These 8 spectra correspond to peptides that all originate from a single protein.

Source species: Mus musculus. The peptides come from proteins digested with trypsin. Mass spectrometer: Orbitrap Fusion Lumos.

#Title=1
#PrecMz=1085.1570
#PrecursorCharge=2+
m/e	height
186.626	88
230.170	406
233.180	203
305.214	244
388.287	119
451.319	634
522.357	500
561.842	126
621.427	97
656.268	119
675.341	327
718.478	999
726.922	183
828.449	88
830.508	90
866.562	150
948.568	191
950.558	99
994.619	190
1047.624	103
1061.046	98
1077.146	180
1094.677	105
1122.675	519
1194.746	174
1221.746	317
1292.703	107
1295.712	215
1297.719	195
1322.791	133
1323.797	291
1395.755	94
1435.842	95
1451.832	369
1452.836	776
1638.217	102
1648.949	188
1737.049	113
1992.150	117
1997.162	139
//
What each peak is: y1 = 451.319, y2 = 522.357, y3 = 621.427, y4 = 718.478, y6 = 948.568, b2 = 866.562, b3 = 994.619, b4 = 1122.675, b5 = 1221.746, b6 = 1322.791, b7 = 1451.832, a4 = 1094.677, whole tag = 305.214
Assignment: [TMTpro]-EK[TMTpro]QQVTEPVAK[TMTpro]
Match probability: 99%
Runners-up: n/a

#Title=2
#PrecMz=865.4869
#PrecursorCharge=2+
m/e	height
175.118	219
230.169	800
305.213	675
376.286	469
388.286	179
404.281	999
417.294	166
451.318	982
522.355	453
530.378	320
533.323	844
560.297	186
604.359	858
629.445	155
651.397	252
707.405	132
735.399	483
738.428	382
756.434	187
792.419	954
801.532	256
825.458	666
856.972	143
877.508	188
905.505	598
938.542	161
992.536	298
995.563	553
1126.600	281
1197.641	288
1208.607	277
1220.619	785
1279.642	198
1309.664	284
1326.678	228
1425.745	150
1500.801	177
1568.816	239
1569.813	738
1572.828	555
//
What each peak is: y1 = 451.318, y2 = 522.355, y3 = 651.397, y4 = 738.428, y5 = 825.458, y6 = 938.542, y7 = 995.563, y8 = 1126.600, y9 = 1197.641, y10 = 1326.678, b1 = 404.281, b2 = 533.323, b3 = 604.359, b4 = 735.399, b5 = 792.419, b6 = 905.505, b7 = 992.536, b9 = 1208.607, b10 = 1279.642, y10-NH3 = 1309.664, a1 = 376.286, a4 = 707.405, a6 = 877.508, precursor-NH3 2+ = 856.972, whole tag = 305.213
Assignment: [TMTpro]-VEAMGISSEAK[TMTpro]
Match probability: 99%
Runners-up: n/a

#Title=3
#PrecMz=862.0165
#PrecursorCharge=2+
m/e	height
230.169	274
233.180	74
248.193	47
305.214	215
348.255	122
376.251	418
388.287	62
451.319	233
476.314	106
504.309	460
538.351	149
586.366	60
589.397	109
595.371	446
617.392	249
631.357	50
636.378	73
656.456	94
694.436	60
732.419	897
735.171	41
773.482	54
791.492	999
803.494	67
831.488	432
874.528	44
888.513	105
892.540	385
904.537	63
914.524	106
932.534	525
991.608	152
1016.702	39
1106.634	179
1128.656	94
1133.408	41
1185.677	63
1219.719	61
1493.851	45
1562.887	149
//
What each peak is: y1 = 451.319, y2 = 538.351, y3 = 595.371, y4 = 694.436, y5 = 791.492, y6 = 892.540, y7 = 991.608, y8 = 1106.634, y9 = 1219.719, b1 = 376.251, b2 = 504.309, b3 = 617.392, b4 = 732.419, b5 = 831.488, b6 = 932.534, b8 = 1128.656, b9 = 1185.677, y5-H2O = 773.482, y6-H2O = 874.528, b6-H2O = 914.524, a1 = 348.255, a2 = 476.314, a3 = 589.397, a5 = 803.494, a6 = 904.537, whole tag = 305.214
Assignment: [TMTpro]-AQIDVTPVGSK[TMTpro]
Match probability: 99%
Runners-up: n/a

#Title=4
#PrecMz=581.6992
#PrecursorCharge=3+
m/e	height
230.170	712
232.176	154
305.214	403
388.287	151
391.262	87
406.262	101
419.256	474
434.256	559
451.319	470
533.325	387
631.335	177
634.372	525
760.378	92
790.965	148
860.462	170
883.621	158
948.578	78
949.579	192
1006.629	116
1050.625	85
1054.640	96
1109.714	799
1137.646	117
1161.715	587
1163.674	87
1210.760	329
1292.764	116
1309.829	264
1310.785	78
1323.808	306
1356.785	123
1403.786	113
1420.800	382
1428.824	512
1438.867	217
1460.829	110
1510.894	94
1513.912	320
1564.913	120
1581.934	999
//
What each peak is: y1 = 451.319, y2 = 883.621, y4 = 1109.714, y5 = 1210.760, y6 = 1309.829, b1 = 434.256, b2 = 533.325, b3 = 634.372, b5 = 860.462, b6 = 1292.764, a1 = 406.262, whole tag = 305.214
Assignment: [TMTpro]-EVTPEK[TMTpro]K[TMTpro]
Match probability: 95%
Runners-up: n/a

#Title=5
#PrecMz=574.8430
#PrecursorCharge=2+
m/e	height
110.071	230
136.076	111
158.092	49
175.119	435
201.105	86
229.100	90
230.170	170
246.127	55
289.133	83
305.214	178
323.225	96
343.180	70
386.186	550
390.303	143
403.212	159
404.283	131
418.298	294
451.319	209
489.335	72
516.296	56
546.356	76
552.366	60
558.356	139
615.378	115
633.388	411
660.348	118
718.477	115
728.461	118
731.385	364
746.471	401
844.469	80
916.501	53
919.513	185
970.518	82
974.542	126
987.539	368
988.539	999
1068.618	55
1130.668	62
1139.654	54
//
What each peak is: y1 = 175.119, y3 = 403.212, y4 = 516.296, y6 = 660.348, y7 = 731.385, b1 = 418.298, b2 = 489.335, b3 = 546.356, b4 = 633.388, b5 = 746.471, y1-NH3 = 158.092, y2-NH3 = 289.133, y3-NH3 = 386.186, b4-H2O = 615.378, b5-H2O = 728.461, a1 = 390.303, a5 = 718.477, internal PM-CO = 201.105, internal PM = 229.100, whole tag = 305.214
Assignment: [TMTpro]-IAGSLPMR
Match probability: 99%
Runners-up: n/a

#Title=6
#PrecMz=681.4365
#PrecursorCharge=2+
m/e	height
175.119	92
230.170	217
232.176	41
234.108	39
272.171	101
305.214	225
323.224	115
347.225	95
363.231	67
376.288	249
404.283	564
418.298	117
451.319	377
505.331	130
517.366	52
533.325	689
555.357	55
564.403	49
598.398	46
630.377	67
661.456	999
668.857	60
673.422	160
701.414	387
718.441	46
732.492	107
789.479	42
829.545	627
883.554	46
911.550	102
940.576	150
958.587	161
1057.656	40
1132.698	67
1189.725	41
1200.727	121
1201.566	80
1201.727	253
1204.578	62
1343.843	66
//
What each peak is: y1 = 451.319, y2 = 564.403, y3 = 661.456, y4 = 732.492, y5 = 829.545, y6 = 958.587, b1 = 404.283, b2 = 533.325, b3 = 630.377, b4 = 701.414, b6 = 911.550, y6-H2O = 940.576, a1 = 376.288, a2 = 505.331, a4 = 673.422, a6 = 883.554, whole tag = 305.214
Assignment: [TMTpro]-VEPAPLK[TMTpro]
Match probability: 99%
Runners-up: n/a

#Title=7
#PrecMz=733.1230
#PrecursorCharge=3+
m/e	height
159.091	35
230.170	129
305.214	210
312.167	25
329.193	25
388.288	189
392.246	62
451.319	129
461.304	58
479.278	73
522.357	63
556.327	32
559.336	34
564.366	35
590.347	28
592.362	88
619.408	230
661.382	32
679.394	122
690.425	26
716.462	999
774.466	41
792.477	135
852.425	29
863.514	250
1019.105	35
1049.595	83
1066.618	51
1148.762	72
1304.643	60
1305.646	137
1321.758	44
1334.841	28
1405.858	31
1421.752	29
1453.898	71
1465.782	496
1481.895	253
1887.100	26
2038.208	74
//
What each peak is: y1 = 451.319, y2 = 522.357, y3 = 619.408, y4 = 716.462, y5 = 1148.762, y6 = 1334.841, b1 = 392.246, b2 = 479.278, b3 = 592.362, b4 = 679.394, b5 = 792.477, b6 = 863.514, b7 = 1049.595, b8 = 1481.895, b4-H2O = 661.382, b5-H2O = 774.466, a3 = 564.366, a8 = 1453.898, internal AWK[TMTpro] = 690.425, Imm-W = 159.091, whole tag = 305.214
Assignment: [TMTpro]-SSISLAWK[TMTpro]PPAK[TMTpro]
Match probability: 99%
Runners-up: n/a

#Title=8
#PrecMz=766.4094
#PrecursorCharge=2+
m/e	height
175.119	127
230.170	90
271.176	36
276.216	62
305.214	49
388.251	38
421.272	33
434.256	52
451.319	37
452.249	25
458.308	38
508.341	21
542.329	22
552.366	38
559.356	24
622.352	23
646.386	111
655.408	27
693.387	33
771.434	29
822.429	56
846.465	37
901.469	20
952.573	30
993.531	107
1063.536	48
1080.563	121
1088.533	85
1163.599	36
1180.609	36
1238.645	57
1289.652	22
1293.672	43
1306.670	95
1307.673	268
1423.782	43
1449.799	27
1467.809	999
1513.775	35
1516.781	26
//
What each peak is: y1 = 175.119, y4 = 458.308, y5 = 559.356, y6 = 646.386, y8 = 846.465, y9 = 993.531, y10 = 1080.563, b1 = 452.249, y2-NH3 = 271.176, y5-NH3 = 542.329, y10-NH3 = 1063.536, b3-CH4SO = 622.352, b4-CH4SO = 693.387, b5-CH4SO = 822.429, b9-CH4SO = 1180.609, whole tag = 305.214
Assignment: [TMTpro]-M[Oxidation]SFAESTAVLR
Match probability: 99%
Runners-up: n/a

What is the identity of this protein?
Titin (Ttn, A2ASS6).